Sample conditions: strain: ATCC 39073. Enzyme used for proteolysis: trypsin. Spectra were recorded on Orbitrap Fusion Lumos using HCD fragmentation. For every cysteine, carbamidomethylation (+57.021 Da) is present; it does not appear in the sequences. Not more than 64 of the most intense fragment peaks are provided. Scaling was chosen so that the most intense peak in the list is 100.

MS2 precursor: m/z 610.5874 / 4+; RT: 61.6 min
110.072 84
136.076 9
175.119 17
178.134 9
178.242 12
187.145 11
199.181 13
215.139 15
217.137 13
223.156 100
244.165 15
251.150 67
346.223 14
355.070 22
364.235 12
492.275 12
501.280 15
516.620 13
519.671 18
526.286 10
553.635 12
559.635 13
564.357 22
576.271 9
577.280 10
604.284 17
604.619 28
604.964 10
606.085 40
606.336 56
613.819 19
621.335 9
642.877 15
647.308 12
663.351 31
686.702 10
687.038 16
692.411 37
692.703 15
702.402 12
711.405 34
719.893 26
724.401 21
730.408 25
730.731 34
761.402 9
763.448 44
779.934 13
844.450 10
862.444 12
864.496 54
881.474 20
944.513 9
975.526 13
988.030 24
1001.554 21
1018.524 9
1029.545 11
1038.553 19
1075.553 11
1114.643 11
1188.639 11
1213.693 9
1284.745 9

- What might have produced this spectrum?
  1. HIITSSIEHHAVLHTAQYLLR: 0.99

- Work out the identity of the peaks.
  110.072 [H immonium], 136.076 [Y immonium], 175.119 [y1], 187.145 [int. IT-CO], 215.139 [int. IT], 223.156 [a2], 251.150 [b2], 346.223 [b3-H2O], 364.235 [b3], 492.275 [y8-H2O++], 501.280 [y8++], 559.635 [b15+++], 564.357 [y4], 606.085 [p-H2O++++], 606.336 [p-NH3++++], 613.819 [b11++], 621.335 [b6-H2O], 642.877 [y11++], 663.351 [b12++], 692.411 [y5], 692.703 [y18+++], 702.402 [y12-H2O++], 711.405 [y12++], 719.893 [b13++], 763.448 [y6], 779.934 [y13++], 844.450 [y14++], 864.496 [y7], 881.474 [b8], 944.513 [y16++], 988.030 [y17++], 1001.554 [y8], 1018.524 [b9], 1029.545 [y18-H2O++], 1038.553 [y18++], 1114.643 [y9], 1284.745 [y11]

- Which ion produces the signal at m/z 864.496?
  The ion y7 accounts for m/z 864.496: the last 7 residues (TAQYLLR), charge 1+.

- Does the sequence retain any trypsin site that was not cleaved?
  Count: 0.